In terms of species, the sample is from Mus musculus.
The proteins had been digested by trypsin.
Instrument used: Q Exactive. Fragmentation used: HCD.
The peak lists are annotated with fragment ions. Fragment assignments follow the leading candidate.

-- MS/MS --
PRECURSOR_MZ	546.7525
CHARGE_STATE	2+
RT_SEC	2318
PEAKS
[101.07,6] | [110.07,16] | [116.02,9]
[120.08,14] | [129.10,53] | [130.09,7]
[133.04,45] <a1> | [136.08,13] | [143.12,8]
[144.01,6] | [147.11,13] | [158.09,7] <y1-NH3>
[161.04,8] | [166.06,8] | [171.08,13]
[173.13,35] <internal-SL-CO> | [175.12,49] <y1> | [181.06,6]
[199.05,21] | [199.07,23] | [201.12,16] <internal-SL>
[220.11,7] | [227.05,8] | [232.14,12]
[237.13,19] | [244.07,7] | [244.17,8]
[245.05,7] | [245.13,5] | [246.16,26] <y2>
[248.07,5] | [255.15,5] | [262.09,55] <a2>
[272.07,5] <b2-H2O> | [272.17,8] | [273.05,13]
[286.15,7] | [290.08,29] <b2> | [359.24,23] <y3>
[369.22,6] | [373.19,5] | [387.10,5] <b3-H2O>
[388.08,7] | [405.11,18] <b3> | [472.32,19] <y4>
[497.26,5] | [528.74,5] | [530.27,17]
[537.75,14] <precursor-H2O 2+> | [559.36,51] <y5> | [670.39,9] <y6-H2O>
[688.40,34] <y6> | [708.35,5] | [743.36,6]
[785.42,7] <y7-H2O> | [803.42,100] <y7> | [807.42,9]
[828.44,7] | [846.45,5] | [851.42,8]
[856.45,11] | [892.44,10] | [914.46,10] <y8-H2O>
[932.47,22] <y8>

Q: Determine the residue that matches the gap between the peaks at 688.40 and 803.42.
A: Peak-to-peak difference 115.02; matches aspartate (D), residue mass 115.03.

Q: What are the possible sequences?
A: C(cam)EDESLLAR, probability 0.99

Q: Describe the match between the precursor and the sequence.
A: The expected m/z is 546.7531, making the error -1.2 ppm.

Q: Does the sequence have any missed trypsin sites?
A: No missed sites.